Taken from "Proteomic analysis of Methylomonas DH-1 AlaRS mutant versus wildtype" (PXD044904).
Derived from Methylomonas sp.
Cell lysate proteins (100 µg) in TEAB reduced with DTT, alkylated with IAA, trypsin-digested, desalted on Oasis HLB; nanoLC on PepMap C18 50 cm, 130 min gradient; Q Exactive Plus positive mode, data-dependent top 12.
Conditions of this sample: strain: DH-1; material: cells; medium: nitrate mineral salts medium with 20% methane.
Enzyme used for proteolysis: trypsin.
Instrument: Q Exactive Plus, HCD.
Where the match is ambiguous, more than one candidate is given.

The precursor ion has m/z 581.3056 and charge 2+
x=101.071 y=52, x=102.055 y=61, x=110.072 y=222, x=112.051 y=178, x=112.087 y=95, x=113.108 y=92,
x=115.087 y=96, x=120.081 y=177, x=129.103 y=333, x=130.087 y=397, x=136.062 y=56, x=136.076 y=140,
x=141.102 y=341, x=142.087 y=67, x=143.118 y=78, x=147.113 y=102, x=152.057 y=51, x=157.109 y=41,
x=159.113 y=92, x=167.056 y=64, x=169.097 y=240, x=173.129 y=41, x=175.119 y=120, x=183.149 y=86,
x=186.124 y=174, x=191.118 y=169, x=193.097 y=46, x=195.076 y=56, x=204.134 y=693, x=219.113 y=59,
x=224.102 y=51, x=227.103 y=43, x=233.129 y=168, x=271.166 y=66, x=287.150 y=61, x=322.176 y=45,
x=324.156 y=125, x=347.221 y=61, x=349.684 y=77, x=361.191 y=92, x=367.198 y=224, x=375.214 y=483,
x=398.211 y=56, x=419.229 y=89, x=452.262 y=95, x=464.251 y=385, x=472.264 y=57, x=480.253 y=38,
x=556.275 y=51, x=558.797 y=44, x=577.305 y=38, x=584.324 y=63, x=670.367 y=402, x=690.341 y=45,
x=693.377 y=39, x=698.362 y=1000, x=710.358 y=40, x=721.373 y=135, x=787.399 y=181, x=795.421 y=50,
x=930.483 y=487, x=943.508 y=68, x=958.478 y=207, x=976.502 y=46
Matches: unknown
Neutral mass: 1160.597 Da